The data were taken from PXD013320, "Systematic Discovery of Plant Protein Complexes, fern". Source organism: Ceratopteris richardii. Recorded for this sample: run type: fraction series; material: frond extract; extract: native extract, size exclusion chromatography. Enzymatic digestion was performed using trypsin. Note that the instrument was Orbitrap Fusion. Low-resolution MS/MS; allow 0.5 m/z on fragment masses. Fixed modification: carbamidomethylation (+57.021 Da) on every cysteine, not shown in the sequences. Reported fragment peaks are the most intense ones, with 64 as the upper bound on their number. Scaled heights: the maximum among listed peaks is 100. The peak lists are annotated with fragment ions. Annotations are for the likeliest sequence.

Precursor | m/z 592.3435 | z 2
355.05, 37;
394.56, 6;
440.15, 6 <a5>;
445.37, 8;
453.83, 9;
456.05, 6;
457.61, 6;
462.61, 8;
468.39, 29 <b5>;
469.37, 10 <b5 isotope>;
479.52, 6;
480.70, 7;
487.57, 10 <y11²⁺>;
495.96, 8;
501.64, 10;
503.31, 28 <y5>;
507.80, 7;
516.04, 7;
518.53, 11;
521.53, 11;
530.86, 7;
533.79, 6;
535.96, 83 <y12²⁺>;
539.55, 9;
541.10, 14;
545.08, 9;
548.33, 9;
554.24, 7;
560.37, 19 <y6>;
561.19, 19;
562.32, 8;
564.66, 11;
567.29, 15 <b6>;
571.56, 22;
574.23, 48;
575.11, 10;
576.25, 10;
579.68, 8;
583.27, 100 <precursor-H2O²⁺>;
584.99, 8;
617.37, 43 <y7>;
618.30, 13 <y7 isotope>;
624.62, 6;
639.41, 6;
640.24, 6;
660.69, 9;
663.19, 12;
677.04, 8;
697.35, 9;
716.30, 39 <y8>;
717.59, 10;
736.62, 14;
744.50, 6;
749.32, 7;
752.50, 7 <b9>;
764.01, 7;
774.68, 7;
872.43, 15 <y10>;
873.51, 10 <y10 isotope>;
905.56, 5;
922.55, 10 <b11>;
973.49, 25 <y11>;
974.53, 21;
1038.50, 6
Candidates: {"IPTGVVGGAGLSR": "secure, 99%"}
Modifications: none; Mass error: +0.3 ppm; Backbone bonds with an ion: 9 of 12; Protein: Peptidase A1 domain-containing protein (KP509_15G064100, A0A8T2T7Y9); Taxon: Ceratopteris richardii; Order not fixed by the main ion series: G4-V5, G10-L11, S12-R13